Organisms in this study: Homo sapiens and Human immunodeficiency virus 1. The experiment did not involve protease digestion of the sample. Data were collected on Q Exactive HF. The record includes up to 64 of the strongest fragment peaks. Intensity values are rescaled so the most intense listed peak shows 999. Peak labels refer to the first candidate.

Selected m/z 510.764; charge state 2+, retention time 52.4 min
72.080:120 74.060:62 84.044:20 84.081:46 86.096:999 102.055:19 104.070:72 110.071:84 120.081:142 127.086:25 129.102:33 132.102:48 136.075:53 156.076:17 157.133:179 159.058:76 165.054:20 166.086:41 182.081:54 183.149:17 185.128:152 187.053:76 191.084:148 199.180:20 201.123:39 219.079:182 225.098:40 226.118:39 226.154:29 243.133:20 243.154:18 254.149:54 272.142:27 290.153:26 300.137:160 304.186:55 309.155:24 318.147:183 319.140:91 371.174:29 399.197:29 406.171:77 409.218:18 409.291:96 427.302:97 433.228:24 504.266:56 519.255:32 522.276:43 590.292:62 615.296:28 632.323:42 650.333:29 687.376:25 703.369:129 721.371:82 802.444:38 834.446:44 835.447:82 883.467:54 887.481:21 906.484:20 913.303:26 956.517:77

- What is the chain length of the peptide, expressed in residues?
  Residue count: 9.

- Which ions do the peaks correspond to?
  72.080: V immonium, 86.096: L/I immonium, 110.071: H immonium, 136.075: Y immonium, 157.133: int. LA-CO, 182.081: y1, 185.128: int. LA, 191.084: a2, 201.123: int. IS, 219.079: b2, 225.098: int. SH, 254.149: b3-CH4SO, 290.153: a3, 300.137: b3-H2O, 318.147: b3, 319.140: y2, 406.171: y3, 409.218: int. AISH, 519.255: y4, 590.292: y5, 703.369: y6, 802.444: y7

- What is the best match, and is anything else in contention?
  M(ox)AVLAISHY
ID confidence: 99%